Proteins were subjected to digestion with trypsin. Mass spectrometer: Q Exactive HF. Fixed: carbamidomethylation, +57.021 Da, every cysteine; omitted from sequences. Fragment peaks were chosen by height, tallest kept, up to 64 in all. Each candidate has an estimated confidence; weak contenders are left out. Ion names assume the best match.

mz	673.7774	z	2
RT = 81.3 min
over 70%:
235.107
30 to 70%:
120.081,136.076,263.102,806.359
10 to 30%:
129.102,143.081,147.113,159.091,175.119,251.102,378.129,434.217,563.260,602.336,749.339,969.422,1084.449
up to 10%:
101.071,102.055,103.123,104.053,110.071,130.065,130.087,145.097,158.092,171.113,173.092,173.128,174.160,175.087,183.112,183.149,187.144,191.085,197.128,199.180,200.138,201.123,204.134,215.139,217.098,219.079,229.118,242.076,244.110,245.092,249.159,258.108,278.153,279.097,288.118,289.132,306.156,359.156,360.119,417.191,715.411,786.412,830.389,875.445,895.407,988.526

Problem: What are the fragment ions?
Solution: 175.119 y_1 +R, 306.156 y_2 +M, 434.217 y_3 +Q, 563.260 y_4 +E, 749.339 y_5 +W, 806.359 y_6 +G, 969.422 y_7 +Y, 1084.449 y_8 +D, 263.102 b_2 +DF, 378.129 b_3 +D, 158.092 y_1-NH3, 289.132 y_2-NH3, 417.191 y_3-NH3, 245.092 b_2-H2O, 360.119 b_3-H2O, 235.107 a_2, 244.110 internal GW, 251.102 internal DY-CO, 258.108 internal EQ, 279.097 internal DY, 101.071 immonium Q, 102.055 immonium E, 104.053 immonium M, 120.081 immonium F, 136.076 immonium Y, 159.091 immonium W

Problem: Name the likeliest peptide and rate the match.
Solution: DFDYGWEQMR - 99%